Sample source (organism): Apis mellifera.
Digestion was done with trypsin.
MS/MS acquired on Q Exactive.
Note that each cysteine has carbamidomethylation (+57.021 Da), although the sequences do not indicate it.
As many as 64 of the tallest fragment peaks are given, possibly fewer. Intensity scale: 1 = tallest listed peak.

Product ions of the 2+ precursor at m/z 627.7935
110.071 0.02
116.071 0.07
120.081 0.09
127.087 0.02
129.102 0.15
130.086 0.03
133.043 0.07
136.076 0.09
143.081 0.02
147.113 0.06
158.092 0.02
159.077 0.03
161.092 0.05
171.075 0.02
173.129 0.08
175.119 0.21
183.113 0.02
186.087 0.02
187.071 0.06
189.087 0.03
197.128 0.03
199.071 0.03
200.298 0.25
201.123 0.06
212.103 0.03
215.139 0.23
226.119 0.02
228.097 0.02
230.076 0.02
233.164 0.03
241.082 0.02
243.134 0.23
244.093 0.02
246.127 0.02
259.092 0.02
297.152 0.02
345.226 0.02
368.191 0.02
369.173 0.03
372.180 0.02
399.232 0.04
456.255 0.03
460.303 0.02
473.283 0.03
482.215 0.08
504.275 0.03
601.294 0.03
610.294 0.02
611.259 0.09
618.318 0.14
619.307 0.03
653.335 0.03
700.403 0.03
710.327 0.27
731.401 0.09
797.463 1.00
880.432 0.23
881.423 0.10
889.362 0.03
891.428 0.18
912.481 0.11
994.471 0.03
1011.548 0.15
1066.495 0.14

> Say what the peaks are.
y1 175.119, y3 482.215, y4 611.259, y5 710.327, y7 880.432, y9 1066.495, b2 189.087, y1-NH3 158.092, b2-H2O 171.075, b3-H2O 228.097, a2 161.092, int GEG 244.093, imm. F 120.081, imm. C(cam) 133.043

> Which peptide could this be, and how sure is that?
STGEGIVEFCR - 99%

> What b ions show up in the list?
b2.

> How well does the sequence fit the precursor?
The theoretical value, m/z 627.7928, yields a relative error of +1.1 ppm.